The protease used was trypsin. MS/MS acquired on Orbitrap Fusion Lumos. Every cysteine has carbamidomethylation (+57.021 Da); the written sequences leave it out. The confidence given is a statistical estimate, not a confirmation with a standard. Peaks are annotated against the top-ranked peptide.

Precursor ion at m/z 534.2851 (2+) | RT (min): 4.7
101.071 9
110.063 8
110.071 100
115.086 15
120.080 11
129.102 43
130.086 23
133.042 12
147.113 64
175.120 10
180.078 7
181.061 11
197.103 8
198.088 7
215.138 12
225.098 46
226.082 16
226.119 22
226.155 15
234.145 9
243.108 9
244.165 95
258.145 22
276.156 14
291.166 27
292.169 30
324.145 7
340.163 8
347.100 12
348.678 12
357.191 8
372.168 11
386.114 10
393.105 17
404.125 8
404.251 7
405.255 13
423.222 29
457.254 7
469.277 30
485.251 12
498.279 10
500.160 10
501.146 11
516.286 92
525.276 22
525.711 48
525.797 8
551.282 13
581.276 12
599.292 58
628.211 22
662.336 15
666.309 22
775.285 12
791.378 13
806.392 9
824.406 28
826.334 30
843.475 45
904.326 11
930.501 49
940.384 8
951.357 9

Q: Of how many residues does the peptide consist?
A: It has 9 residues.

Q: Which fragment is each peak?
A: y1 (147.113), y2 (244.165), y4 (469.277), y5 2+ (292.169), y7 (843.475), y8 (930.501), b2 (225.098), b3 (372.168), b4 (485.251), b5 (599.292), b6 2+ (348.678), b7 (824.406), y1-H2O (129.102), y1-NH3 (130.086), y2-H2O (226.155), b5-H2O (581.276), b6-NH3 2+ (340.163), b7-H2O (806.392), a2 (197.103), a4 (457.254), precursor-H2O 2+ (525.276), int(PQ) (226.119), imm. Q (101.071), imm. H (110.071), imm. F (120.080)

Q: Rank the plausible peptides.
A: HSFINPQPK
Certainty: confident, 99%

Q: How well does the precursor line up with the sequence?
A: We calculate m/z 534.2853, so the error is -0.3 ppm.